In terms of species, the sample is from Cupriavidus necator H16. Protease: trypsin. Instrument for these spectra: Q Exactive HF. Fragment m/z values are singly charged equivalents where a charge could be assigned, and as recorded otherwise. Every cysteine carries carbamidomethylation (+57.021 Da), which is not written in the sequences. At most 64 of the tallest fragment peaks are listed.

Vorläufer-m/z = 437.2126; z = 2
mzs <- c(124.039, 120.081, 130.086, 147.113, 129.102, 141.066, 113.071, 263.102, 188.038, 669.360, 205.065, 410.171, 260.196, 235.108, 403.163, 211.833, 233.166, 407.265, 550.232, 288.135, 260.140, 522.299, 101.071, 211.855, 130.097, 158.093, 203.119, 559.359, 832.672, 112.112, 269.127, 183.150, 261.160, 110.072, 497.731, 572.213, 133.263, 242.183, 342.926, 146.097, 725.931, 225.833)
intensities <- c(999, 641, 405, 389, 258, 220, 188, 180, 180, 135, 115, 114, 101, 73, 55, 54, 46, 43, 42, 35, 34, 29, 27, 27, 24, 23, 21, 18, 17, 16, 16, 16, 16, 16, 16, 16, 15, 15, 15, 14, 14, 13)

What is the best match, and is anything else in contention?
GM[+15.9949]FDFIK
Certainty: 0.99

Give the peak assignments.
120.081 = F immonium, 130.086 = y1-NH3, 147.113 = y1, 129.102 = y1-H2O, 141.066 = b2-CH4SO, 669.360 = y5, 205.065 = b2, 410.171 = int(FDF), 260.196 = y2, 403.163 = b4-CH4SO, 407.265 = y3, 550.232 = b5-CH4SO, 288.135 = b3-CH4SO

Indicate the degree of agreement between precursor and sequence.
Expected m/z 437.2124; deviation +0.5 ppm.

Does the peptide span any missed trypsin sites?
None were missed.

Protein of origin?
Potassium binding protein Kbp (lysM, Q0KCT9), residues 2 to 8.

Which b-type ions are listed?
b2.